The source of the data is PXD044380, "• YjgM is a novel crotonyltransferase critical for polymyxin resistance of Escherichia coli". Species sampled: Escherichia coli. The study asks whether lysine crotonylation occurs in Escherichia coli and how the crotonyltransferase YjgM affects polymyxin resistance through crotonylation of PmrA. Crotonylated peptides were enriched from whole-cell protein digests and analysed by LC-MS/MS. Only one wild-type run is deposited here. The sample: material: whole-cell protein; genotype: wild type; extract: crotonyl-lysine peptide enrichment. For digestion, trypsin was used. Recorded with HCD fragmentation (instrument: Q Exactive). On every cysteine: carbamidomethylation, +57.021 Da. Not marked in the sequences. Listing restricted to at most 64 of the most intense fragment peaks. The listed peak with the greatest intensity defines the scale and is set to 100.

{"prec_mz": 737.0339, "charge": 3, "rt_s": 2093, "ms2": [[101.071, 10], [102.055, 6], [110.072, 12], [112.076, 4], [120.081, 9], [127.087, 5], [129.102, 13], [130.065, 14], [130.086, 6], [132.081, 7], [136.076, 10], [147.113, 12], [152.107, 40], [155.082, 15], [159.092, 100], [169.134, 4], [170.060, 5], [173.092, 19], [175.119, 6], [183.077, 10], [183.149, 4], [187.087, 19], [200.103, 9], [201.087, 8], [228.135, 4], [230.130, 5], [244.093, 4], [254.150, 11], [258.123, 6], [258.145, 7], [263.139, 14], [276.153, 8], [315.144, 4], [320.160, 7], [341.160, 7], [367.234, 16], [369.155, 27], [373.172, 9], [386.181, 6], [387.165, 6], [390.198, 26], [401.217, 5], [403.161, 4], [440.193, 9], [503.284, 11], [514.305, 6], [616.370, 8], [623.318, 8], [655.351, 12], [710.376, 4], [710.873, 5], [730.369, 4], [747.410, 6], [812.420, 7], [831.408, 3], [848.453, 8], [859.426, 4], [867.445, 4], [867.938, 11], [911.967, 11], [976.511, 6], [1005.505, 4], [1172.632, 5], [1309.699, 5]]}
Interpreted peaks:
147.113 y1
276.153 y2
390.198 y3
503.284 y4
616.370 y5
747.410 y6
848.453 y7
976.511 y8
1172.632 y9
1309.699 y10
655.351 y10++
812.420 y12++
911.967 y14++
201.087 b2
387.165 b3
129.102 y1-H2O
130.086 y1-NH3
258.145 y2-H2O
373.172 y3-NH3
187.087 y3-NH3++
730.369 y6-NH3
710.376 y11-H2O++
710.873 y11-NH3++
867.445 y13-H2O++
867.938 y13-NH3++
183.077 b2-H2O
369.155 b3-H2O
440.193 b4-H2O
102.055 a1
173.092 a2
200.103 internal-AQ
228.135 internal-IN
230.130 internal-AW-CO
244.093 internal-NE
258.123 internal-AW
315.144 internal-QW
386.181 internal-WAQ
101.071 immonium Q
110.072 immonium H
159.092 immonium W
Putative peptide: EAWAQWQHK[+68.0262]QTMLINEK
Confidence in the match: near certain
PTMs: crotonylation on K9
Calculated monoisotopic mass: 2208.0786 Da
Explained intensity: 68%
Cleavages seen: 13 of 16
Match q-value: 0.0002
Protein's organism: Escherichia coli
Observed mass: 2208.080 Da
Residues whose order the peaks leave open: E1-A2, A4-Q5, W6-Q7